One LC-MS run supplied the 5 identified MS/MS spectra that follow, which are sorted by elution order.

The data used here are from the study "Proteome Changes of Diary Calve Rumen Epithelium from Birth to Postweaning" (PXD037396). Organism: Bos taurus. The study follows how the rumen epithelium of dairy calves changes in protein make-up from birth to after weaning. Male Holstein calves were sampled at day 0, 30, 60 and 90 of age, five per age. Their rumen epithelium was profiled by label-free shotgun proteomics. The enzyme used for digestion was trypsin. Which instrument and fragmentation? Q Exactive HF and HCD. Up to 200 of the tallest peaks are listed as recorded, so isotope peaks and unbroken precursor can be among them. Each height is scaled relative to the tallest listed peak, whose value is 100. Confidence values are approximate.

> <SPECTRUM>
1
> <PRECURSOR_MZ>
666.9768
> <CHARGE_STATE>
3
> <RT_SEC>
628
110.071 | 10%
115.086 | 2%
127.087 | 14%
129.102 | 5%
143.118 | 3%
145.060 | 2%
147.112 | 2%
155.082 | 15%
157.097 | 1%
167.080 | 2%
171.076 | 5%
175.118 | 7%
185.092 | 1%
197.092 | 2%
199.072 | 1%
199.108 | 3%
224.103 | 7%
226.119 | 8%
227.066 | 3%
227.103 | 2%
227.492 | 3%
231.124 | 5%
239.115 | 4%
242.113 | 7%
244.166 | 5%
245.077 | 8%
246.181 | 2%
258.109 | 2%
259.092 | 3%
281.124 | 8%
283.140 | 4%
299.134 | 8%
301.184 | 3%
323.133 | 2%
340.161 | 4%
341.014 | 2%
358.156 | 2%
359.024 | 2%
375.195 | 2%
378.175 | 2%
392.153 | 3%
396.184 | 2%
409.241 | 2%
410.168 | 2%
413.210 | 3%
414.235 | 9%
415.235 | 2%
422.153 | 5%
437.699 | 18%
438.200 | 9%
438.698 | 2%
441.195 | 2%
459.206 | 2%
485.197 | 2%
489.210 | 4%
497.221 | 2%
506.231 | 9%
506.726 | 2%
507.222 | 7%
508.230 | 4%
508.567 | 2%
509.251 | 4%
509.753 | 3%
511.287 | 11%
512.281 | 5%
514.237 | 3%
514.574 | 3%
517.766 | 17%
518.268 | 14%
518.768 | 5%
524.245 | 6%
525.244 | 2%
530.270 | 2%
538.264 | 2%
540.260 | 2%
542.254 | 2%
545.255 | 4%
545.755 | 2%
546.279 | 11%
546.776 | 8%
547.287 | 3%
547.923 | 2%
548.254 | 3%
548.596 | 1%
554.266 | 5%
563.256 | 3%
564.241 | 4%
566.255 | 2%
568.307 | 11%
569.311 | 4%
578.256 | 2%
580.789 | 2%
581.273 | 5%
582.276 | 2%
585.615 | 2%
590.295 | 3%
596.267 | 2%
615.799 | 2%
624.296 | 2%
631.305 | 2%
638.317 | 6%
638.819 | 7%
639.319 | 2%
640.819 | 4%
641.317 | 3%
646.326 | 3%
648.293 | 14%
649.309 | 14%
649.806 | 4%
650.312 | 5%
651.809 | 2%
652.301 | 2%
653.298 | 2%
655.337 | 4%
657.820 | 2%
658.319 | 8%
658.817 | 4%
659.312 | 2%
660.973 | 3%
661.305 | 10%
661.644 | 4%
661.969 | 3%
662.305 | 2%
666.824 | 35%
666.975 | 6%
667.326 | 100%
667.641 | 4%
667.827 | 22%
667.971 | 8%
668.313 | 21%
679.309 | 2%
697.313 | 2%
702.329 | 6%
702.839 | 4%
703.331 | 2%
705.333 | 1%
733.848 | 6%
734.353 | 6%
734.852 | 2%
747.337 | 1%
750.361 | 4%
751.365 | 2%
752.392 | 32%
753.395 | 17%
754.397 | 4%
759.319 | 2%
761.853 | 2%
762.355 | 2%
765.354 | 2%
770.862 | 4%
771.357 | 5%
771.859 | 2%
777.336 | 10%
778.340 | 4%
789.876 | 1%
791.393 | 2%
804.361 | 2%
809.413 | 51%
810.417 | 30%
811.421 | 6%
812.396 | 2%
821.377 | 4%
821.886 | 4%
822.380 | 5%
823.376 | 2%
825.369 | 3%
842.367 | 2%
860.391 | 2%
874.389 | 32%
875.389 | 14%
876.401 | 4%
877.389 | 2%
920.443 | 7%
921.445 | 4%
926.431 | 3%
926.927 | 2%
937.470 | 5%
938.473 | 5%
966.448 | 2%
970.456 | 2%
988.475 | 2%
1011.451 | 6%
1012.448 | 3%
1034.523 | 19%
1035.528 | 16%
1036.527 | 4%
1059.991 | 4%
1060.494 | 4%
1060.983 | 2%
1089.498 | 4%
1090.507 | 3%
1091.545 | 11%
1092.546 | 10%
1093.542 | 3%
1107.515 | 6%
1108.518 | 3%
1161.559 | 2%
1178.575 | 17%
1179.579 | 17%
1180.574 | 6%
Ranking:
* EDITHTYKHPEGSEAER (0.99)
Modified residues: none | Error: +0.3 ppm
What each peak is: y8 874.389, y8^2 437.699, y6 648.293, y8 iso1 875.389, Imm-H 110.071, y7 777.336, parent-NH3^3 661.305, y9^2 506.231, y8^2 iso1 438.200, b2 245.077, y1 175.118, b9-H2O 1107.515, y9 1011.451, parent^3 666.975, y12^2 702.329, y14^2 iso2 822.380, y13^2 iso1 771.357, b9-H2O^2 554.266, y14^2 iso1 821.886, y13^2 770.862, y7 iso1 778.340, b6-H2O^2 340.161, y14^2 821.377, y8 iso2 876.401, parent-NH3^3 iso1 661.644, parent-H2O^3 660.973, b9-H2O iso1 1108.518, y9 iso1 1012.448, y14^3 iso1 548.254, b2-H2O 227.066, y16-H2O^2 926.431, y13^2 iso2 771.859, b5-H2O 578.256, b6-H2O 679.309, y14^3 547.923, y8^2 iso2 438.698, b6 697.313, b3 358.156, y13-NH3^2 762.355, internal HTYK 530.270, y3 375.195, y16-H2O^2 iso1 926.927, b5 596.267, b4-H2O 441.195, y13-H2O^2 761.853, y15^3 585.615, b14-NH3^2 804.361, y9-H2O^2 497.221, b7 860.391, b8-H2O 970.456, y7-H2O 759.319, b8 988.475, b7-H2O 842.367, b4 459.206, y11^2 651.809

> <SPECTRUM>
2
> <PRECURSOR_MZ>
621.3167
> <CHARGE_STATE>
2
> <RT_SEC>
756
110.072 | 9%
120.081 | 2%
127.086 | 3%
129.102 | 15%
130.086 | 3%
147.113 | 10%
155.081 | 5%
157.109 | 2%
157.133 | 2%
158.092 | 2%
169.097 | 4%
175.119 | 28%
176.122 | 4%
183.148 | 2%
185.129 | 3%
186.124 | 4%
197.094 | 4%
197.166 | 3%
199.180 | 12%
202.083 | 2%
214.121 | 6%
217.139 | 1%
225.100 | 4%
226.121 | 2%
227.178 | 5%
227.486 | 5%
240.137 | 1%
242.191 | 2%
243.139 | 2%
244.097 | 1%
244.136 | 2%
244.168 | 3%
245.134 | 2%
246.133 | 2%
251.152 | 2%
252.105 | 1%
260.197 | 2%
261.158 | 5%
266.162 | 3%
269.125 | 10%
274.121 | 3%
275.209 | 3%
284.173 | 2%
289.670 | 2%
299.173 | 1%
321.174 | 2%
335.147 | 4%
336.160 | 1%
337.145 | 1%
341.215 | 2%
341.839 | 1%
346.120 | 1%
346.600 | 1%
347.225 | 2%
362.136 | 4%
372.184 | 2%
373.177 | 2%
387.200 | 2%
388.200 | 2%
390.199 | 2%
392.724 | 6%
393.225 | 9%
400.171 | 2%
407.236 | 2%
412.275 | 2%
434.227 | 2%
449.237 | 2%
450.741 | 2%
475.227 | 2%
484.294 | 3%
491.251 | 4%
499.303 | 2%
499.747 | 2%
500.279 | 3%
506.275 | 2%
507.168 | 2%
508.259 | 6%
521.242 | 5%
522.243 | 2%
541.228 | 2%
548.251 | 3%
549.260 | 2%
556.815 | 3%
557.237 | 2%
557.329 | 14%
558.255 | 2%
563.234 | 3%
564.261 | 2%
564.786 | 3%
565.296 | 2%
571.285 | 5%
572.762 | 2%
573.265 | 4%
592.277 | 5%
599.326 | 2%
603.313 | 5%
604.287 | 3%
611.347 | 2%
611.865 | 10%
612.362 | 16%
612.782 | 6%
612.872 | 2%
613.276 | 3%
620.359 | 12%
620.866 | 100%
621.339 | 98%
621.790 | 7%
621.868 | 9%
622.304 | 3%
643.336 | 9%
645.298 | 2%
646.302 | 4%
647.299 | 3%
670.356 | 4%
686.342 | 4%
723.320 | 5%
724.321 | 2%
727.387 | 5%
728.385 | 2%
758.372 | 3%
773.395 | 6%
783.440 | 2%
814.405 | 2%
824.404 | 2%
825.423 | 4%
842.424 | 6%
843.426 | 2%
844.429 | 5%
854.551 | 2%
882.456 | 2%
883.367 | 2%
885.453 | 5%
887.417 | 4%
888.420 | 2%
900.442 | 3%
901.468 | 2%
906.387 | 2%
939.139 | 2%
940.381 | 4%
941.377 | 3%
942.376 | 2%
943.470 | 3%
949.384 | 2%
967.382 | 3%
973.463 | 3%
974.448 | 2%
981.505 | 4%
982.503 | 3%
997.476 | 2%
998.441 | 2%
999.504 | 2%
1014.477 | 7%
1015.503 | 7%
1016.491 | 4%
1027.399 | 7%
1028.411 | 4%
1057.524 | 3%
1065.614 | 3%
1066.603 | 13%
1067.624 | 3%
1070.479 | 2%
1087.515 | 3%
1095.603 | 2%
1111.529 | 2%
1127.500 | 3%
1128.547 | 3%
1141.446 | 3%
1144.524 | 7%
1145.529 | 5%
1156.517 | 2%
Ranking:
* IANC(+57.02)IVHSAEK (0.90)
Modified residues: carbamidomethylation on C4 | Error: -3.7 ppm
What each peak is: y1-H2O 129.102, y1 147.113, Imm-H 110.072, y5 571.285, y6 670.356, y1-NH3 130.086, y8 943.470, y10 1128.547, b2 185.129, y10^2 564.786, y9 1057.524, y4 434.227, y7 783.440, a2 157.133, y10-NH3 1111.529, b3 299.173
Probably mixed in: VNSGC(+57.02)MAMENK, charge 2, m/z 620.76; its peaks: b2 214.121, y2 261.158, y3 390.199, y4 521.242, y5 592.277, y6 723.320, y9 1027.399, y10 1141.446

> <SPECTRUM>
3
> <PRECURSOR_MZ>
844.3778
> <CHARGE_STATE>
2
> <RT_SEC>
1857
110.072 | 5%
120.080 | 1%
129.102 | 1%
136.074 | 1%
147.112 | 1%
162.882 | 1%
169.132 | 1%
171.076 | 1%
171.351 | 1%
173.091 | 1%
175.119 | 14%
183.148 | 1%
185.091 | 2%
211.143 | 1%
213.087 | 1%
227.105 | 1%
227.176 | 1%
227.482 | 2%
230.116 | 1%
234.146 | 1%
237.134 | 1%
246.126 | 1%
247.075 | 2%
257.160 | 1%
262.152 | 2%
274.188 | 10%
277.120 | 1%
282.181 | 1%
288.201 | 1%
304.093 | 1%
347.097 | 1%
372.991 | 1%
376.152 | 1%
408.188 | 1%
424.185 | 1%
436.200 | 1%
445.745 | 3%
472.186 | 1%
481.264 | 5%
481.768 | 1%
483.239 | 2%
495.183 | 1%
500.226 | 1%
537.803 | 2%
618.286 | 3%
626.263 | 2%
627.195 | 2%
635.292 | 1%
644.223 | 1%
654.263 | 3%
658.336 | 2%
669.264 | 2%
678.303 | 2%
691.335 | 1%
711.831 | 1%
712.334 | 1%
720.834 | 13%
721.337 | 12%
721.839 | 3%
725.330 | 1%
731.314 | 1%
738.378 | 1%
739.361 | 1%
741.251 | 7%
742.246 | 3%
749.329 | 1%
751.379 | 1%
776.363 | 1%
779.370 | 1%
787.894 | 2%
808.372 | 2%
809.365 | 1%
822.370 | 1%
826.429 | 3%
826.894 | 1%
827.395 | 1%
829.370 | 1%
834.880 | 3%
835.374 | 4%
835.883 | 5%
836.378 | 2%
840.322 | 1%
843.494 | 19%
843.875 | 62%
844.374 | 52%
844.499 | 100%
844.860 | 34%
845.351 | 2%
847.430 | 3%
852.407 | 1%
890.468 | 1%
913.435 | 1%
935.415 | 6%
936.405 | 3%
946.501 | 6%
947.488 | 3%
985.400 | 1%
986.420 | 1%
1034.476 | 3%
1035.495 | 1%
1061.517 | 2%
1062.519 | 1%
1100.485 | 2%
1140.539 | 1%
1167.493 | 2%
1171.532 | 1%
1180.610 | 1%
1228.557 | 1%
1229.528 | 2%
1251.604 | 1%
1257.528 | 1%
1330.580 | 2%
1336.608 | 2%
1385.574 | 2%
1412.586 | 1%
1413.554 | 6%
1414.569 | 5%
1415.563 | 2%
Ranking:
* AC(+57.02)DLGHVWAC(+57.02)ANASR (0.99)
Modified residues: carbamidomethylation on C2 and carbamidomethylation on C10 | Error: +3.3 ppm
What each peak is: parent^2 844.374, y1 175.119, y8 935.415, Imm-H 110.072, parent-H2O^2 835.374, y9 1034.476, b6 654.263, b12-H2O^2 669.264, y6 678.303, y2 262.152, y7 749.329, y11 1228.557, y10 1171.532, y7-H2O 731.314, b3 347.097

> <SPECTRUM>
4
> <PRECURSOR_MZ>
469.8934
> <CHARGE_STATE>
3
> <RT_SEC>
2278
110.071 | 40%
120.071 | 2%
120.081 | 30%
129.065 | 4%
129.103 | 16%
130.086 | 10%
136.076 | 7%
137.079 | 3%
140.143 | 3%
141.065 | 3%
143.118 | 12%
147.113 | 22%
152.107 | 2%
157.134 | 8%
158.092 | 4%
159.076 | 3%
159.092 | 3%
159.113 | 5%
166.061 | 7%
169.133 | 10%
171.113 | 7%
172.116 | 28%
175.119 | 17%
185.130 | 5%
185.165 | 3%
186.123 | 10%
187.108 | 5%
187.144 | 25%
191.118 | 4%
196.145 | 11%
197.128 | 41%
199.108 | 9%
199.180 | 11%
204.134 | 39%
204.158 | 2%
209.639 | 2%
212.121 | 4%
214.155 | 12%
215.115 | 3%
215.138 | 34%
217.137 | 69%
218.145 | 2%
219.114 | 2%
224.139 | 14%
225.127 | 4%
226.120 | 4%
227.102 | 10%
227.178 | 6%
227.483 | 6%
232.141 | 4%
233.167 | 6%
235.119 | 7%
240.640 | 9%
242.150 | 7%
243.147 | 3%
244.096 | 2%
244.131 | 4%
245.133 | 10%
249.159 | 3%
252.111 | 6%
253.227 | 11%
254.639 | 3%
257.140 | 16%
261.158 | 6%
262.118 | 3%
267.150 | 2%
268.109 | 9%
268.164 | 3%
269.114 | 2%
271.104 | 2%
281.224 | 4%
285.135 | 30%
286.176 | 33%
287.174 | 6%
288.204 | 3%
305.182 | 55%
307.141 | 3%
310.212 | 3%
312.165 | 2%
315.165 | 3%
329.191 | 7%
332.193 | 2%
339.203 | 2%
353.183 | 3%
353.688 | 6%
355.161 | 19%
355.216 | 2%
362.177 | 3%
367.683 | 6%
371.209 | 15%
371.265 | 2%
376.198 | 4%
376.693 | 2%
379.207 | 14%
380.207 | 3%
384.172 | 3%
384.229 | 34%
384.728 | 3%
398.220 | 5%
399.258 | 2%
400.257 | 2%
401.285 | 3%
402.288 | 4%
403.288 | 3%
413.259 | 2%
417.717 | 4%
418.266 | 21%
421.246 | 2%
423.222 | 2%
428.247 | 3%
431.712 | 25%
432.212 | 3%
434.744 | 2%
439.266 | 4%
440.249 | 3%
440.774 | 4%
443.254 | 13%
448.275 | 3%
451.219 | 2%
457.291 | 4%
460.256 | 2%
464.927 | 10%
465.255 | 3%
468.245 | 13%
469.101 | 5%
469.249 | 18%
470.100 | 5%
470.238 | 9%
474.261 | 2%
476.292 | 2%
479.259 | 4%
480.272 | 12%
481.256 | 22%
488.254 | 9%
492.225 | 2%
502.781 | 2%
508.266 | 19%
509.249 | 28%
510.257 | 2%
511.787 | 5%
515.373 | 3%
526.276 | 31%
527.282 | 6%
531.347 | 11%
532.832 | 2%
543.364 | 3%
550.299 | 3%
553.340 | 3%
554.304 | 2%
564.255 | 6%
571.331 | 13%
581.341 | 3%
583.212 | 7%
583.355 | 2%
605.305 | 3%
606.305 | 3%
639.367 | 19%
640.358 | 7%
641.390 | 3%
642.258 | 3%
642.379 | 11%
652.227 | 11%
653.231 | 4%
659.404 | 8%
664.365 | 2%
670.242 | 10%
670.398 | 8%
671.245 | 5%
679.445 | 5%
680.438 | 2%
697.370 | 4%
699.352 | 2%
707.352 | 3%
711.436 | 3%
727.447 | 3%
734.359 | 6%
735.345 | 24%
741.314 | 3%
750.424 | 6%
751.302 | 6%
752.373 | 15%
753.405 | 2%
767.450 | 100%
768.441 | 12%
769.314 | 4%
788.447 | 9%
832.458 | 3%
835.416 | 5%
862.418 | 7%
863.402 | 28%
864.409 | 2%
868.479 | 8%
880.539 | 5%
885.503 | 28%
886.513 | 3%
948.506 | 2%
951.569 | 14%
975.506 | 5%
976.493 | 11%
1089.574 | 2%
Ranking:
* HNESDSVLFFGR (0.99)
Modified residues: none | Error: +0.3 ppm
What each peak is: Imm-H 110.071, y4 526.276, Imm-F 120.081, y4-NH3 509.249, y5 639.367, y4-H2O 508.266, y1 175.119, y3 379.207, b6-H2O 652.227, b6 670.242, b5 583.212, y4 iso1 527.282, b2 252.111, b7-H2O 751.302, b6 iso1 671.245, y2 232.141, y1-NH3 158.092, b7 769.314, b6-H2O iso1 653.231, y3 iso1 380.207, y2-NH3 215.115, y3-NH3 362.177, a7 741.314, y4-NH3 iso1 510.257

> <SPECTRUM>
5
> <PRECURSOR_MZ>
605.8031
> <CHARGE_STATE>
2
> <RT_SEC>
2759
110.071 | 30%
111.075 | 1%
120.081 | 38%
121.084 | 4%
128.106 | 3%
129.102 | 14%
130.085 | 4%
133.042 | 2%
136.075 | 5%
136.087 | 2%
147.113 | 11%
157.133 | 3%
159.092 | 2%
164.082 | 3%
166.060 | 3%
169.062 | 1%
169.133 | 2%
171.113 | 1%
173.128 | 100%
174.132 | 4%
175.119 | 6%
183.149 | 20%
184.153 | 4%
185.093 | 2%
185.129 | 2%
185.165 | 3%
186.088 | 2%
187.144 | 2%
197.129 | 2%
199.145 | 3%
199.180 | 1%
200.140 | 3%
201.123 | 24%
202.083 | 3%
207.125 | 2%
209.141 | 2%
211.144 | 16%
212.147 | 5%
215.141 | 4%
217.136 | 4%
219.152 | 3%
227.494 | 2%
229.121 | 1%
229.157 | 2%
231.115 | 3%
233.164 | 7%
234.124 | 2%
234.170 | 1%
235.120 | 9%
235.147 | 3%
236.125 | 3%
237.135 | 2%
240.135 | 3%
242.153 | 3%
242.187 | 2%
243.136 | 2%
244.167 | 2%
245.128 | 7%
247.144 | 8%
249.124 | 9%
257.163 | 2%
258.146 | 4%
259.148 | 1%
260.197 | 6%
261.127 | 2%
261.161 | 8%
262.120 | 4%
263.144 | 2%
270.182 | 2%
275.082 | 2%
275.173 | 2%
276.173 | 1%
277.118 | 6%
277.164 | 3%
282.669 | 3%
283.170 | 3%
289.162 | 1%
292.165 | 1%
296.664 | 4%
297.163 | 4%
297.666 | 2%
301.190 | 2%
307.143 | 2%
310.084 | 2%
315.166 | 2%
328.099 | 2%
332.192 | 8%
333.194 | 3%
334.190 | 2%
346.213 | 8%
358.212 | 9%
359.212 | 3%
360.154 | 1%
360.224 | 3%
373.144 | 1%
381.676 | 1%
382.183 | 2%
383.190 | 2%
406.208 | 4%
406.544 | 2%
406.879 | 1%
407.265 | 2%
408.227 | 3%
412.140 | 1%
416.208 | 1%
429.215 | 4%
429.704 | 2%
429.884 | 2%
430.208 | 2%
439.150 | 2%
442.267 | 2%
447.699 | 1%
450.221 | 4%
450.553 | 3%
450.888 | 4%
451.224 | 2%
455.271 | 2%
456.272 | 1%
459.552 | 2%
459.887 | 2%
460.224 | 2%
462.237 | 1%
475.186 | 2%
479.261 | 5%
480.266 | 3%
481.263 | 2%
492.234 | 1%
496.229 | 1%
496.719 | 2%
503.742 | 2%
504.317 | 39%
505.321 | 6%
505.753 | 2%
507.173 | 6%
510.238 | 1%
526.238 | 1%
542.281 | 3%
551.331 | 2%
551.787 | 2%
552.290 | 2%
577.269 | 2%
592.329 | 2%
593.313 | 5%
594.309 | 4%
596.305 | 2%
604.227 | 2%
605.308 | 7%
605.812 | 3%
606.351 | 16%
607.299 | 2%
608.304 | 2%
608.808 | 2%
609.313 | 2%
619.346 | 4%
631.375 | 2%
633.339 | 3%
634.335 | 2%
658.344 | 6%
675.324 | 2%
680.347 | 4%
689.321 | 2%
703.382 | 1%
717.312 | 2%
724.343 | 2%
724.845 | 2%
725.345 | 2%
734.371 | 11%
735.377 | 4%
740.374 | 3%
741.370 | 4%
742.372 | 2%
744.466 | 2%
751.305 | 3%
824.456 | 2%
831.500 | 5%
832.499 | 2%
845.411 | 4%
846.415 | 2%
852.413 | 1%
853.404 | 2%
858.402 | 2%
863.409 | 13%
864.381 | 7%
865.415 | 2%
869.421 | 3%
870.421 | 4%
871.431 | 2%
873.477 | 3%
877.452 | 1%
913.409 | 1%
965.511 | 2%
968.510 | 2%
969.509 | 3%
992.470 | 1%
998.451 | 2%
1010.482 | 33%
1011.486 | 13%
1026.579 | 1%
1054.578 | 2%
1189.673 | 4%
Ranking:
* TVFEDDPFLK (0.99)
Modified residues: none | Error: -0.1 ppm
What each peak is: a2 173.128, y4 504.317, Imm-F 120.081, y8 1010.482, b2 201.123, y1-H2O 129.102, y8 iso1 1011.486, y7 863.409, y6 734.371, y1 147.113, internal PFL 358.212, internal FE-CO 249.124, internal FL 261.161, internal VF 247.144, internal PF 245.128, internal FL-CO 233.164, internal FE 277.118, y2 260.197, internal FEDD 507.173, y4 iso1 505.321, a2 iso1 174.132, y5 619.346, y1-NH3 130.085, Imm-F iso1 121.084, y6 iso1 735.377, y7-H2O 845.411, internal PFL iso1 359.212, y3 407.265, y7-H2O iso1 846.415, y2-H2O 242.187, internal DPF 360.154, y8-H2O 992.470, internal FL-CO iso1 234.170